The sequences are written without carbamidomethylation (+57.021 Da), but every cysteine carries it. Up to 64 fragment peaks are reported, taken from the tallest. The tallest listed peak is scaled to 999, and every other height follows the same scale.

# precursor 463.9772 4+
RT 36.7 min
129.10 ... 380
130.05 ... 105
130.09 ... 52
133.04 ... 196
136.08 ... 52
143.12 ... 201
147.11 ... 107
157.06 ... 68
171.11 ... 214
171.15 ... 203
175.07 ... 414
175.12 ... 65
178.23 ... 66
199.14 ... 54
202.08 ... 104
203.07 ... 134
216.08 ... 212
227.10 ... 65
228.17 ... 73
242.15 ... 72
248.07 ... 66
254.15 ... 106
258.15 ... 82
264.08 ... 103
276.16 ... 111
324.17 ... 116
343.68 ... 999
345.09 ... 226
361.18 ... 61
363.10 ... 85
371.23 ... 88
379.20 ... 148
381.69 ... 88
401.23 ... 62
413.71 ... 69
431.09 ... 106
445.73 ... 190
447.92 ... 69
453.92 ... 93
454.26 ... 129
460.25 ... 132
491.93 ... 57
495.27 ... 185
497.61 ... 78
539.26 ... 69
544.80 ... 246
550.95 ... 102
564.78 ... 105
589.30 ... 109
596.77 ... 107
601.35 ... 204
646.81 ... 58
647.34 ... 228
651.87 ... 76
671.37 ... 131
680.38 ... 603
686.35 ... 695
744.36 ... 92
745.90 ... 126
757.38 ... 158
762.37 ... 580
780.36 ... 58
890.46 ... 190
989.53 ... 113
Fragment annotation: 147.11 is y1; 276.16 is y2; 647.34 is y6; 324.17 is y6++; 762.37 is y7; 381.69 is y7++; 890.46 is y8; 445.73 is y8++; 989.53 is y9; 495.27 is y9++; 544.80 is y10++; 601.35 is y11++; 401.23 is y11+++; 651.87 is y12++; 680.38 is y13++; 453.92 is y13+++; 745.90 is y14++; 497.61 is y14+++; 550.95 is y15+++; 203.07 is b2; 363.10 is b3; 129.10 is y1-H2O; 130.09 is y1-NH3; 258.15 is y2-H2O; 744.36 is y7-H2O; 671.37 is y13-H2O++; 345.09 is b3-H2O; 175.07 is a2; 171.15 is int VV-CO; 199.14 is int VV; 228.17 is int VK; 248.07 is int SC; 371.23 is int GTLV; 133.04 is Imm-C(cam); 454.26 is y13+++ M+1
ID: DSCMGTLVVKN(+0.98)GGKEEK (confidence 0.99)
Share of listed intensity explained: 57%
Backbone bonds with an ion: 12 of 16
Protein match: Complement C3 (C3, Q2UVX4)
Position in protein: 555-571
Species: Bos taurus
Observed mass: 1851.880 Da
Order not shown by the fragments: D1-S2, G12-E15

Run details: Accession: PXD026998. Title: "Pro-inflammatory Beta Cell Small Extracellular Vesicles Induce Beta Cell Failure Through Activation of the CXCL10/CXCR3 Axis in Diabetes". The sample originates from Mus musculus. Conditions of this sample: strain: MIN6; material: small extracellular vesicles from beta cells. The protease here was trypsin. These are HCD spectra acquired on Orbitrap Fusion Lumos.